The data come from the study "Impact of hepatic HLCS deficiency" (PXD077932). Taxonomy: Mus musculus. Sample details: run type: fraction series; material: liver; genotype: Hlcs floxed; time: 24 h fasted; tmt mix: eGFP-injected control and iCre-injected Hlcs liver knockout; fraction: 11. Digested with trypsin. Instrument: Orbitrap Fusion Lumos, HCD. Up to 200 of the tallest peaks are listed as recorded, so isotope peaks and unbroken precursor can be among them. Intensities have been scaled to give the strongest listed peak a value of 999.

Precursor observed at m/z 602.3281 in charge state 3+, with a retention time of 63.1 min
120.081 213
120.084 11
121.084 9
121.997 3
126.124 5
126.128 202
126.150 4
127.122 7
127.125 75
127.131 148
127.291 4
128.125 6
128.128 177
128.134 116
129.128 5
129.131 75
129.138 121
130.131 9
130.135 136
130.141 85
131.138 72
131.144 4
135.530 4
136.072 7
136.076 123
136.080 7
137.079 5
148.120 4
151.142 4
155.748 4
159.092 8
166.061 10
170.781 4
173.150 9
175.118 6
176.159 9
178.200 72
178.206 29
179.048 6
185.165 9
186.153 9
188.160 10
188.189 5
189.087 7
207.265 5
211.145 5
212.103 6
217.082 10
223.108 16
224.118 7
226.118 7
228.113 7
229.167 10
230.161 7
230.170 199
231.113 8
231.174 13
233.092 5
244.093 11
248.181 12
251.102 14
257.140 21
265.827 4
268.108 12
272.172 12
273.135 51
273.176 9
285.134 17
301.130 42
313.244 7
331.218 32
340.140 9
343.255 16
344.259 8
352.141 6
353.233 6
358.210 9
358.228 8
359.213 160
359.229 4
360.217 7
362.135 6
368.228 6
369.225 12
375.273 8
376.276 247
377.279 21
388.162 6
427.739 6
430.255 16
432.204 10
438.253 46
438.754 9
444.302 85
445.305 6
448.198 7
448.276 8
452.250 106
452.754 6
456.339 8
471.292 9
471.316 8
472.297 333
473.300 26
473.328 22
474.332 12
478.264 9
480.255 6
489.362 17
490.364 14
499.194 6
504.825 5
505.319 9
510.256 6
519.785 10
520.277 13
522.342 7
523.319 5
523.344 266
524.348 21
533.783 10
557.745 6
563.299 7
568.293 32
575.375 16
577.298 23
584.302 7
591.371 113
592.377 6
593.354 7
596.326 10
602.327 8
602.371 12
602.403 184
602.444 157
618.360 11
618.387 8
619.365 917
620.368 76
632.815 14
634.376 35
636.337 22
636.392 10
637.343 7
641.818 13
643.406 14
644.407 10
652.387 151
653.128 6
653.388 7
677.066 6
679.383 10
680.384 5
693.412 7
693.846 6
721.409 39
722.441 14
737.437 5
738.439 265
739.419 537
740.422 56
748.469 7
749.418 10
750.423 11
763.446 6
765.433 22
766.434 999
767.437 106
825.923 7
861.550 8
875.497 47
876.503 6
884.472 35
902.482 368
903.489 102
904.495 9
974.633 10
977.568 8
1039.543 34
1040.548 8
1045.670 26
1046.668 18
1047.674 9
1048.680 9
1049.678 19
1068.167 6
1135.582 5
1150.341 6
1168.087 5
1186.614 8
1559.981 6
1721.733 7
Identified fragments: immonium F (120.08), immonium F isotope (121.08), reporter ion (126.12), reporter ion (126.13), reporter ion (127.12), reporter ion (127.13), reporter ion (127.13), reporter ion (128.13), reporter ion (128.13), reporter ion (128.13), reporter ion (129.13), reporter ion (129.13), reporter ion (129.14), reporter ion (130.13), reporter ion (130.14), reporter ion (130.14), reporter ion (131.14), reporter ion (131.14), immonium Y (136.08), immonium Y isotope (137.08), internal SE-CO (189.09), internal SE (217.08), internal YS-CO (223.11), tag ion (230.17), tag ion isotope (231.17), internal YS-H2O (233.09), internal YS (251.10), internal FH-CO (257.14), internal HY-CO (273.14), internal FH (285.13), internal HY (301.13), a1+ (331.22), b1+ (359.21), b1+ isotope (360.22), y1+ (376.28), y1+ isotope (377.28), internal HYS (388.16), internal FFH (432.20), a2+ (444.30), a2+ isotope (445.31), internal FHY (448.20), b5++ (452.25), b5++ isotope (452.75), b2+ (472.30), b2+ isotope (473.30), y6++ (520.28), y2+ (523.34), y2+ isotope (524.35), b6++ (533.78), b7-H2O++ (568.29), b7++ (577.30), a3+ (591.37), a3+ isotope (592.38), parent-H2O+++ (596.33), parent+++ (602.33), b3+ (619.37), b3+ isotope (620.37), b8-H2O++ (632.82), y3-H2O+ (634.38), b8++ (641.82), y3+ (652.39), y3+ isotope (653.39), y4-H2O+ (721.41), a4+ (738.44), y4+ (739.42), y4+ isotope (740.42), b4+ (766.43), b4+ isotope (767.44), y5-H2O+ (884.47), y5+ (902.48), y5+ isotope (903.49), y5+ 2nd isotope (904.50), y6+ (1039.54), y6+ isotope (1040.55), b7-H2O+ (1135.58), y7+ (1186.61)
Candidate: (tmt)-EIFFHYSEFK(tmt)
Reliability: very high, 99%
PTMs: a TMT 6/10/11-plex tag on the N-terminus and a TMT 6/10/11-plex tag on K10
Calculated mass: 1803.9602 Da
Explained intensity: 83%
Cleavages seen: 9 of 9
Neutral mass: 1803.962 Da